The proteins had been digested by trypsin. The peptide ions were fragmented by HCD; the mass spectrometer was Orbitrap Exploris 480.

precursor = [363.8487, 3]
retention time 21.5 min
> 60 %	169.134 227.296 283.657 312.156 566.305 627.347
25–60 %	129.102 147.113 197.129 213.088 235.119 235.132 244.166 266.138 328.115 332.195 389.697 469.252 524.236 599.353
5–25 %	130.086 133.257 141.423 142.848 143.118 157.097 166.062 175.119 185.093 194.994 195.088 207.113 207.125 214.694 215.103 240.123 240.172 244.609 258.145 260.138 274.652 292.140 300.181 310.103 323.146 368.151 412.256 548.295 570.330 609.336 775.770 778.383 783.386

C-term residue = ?
The residue is lysine (K).

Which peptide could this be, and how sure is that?
PVDPDPHGQK, firm, 99%

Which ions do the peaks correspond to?
129.102: y1-H2O
130.086: y1-NH3
147.113: y1
169.134: a2
185.093: DP-CO internal
195.088: HG internal
197.129: b2
207.125: PH-CO internal
213.088: DP internal
215.103: VD internal
235.119: PH internal
235.132: y4²⁺
258.145: y2-NH3
283.657: y5²⁺
292.140: PHG internal
312.156: b3
323.146: HGQ internal
328.115: DPD internal
332.195: y3
389.697: y7²⁺
469.252: y4
524.236: b5
566.305: y5
778.383: y7

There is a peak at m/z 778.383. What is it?
Ion y7 is the peak at m/z 778.383: the last 7 residues (PDPHGQK), charge 1+.

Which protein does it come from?
N-terminal acetyltransferase A complex auxiliary subunit NAA15 (NAA15, Q8VZM1), residues 633 to 642 (shared; other genes: 2).

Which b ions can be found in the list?
b2, b3 and b5.

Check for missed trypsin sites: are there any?
Missed sites: 0.